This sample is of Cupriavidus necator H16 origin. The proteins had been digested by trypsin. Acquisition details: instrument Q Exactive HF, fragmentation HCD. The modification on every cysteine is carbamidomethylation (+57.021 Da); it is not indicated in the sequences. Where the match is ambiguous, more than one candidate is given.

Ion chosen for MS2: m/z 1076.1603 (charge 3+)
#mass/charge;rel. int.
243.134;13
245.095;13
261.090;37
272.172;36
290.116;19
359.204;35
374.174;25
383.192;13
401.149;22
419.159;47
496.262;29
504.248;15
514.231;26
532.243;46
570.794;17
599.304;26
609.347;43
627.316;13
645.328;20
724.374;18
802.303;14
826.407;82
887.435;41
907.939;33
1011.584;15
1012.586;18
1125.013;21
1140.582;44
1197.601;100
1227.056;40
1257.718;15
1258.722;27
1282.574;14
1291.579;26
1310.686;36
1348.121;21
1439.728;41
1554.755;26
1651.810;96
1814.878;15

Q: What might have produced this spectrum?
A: SAMELLEGFGDFDYPN(+0.98)EIGPGVYDIHSPR [very strong, 98%]

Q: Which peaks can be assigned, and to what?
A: EL internal = 243.134, ME internal = 261.090, y2 = 272.172, b3 = 290.116, y3 = 359.204, MEL internal = 374.174, b4-18 = 401.149, b4 = 419.159, y4 = 496.262, a5 = 504.248, b5-18 = 514.231, b5 = 532.243, y10(2+) = 570.794, y11(2+) = 599.304, y5 = 609.347, b6-18 = 627.316, b6 = 645.328, y6 = 724.374, y15(2+) = 826.407, y7 = 887.435, y16(2+) = 907.939, y20(2+) = 1125.013, y10 = 1140.582, y11 = 1197.601, y22(2+) = 1227.056, y23-18(2+) = 1282.574, y23(2+) = 1291.579, y12 = 1310.686, y24(2+) = 1348.121, y13 = 1439.728, y14 = 1554.755, y15 = 1651.810, y16 = 1814.878

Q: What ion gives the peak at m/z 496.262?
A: The ion observed at m/z 496.262 is y4. It represents the last 4 residues (HSPR), charge 1+.

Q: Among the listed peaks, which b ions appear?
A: b3, b4, b5 and b6.

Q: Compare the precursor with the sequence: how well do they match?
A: Using the theoretical m/z of 1076.1606, one obtains an error of -0.3 ppm.

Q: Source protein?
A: 5-methyltetrahydropteroyltriglutamate--homocysteine methyltransferase (metE, Q0K0V6), residues 670 to 698.